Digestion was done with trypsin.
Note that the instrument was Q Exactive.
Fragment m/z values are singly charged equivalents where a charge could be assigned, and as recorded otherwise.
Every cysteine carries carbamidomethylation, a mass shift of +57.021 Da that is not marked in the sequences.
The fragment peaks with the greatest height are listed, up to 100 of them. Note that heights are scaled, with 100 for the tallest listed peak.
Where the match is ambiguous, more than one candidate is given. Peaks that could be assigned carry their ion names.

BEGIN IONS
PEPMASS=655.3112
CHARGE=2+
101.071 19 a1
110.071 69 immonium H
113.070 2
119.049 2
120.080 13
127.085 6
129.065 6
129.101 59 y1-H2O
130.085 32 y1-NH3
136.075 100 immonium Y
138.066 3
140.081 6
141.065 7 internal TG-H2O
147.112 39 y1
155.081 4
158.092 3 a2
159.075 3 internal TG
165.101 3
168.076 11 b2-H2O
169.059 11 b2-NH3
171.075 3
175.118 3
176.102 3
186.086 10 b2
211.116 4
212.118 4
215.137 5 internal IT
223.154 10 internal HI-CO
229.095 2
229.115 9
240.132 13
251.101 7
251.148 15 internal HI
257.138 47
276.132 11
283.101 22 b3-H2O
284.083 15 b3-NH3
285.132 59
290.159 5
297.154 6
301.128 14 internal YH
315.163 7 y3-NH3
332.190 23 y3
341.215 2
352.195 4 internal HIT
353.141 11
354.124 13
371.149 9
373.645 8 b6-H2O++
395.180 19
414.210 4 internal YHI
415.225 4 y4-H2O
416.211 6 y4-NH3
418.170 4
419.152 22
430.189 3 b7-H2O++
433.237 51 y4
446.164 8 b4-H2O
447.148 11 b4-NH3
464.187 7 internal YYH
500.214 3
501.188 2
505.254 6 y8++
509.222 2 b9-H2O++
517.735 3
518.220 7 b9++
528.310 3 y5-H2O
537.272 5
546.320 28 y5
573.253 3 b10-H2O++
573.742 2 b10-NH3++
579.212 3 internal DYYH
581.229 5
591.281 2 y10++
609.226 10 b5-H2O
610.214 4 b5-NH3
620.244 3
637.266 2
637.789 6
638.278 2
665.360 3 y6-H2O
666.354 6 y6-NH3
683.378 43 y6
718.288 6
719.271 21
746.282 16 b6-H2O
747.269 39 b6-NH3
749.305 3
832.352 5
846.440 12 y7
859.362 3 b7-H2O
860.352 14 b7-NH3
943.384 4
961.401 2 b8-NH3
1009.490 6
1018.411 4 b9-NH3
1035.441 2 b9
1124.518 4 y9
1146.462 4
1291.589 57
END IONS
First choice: QGDYYHITGQK
Match probability: 99%
Modifications: none; Theoretical neutral mass: 1308.6099 Da; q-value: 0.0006; Observed mass: 1308.608 Da; Stretches of unproven order: none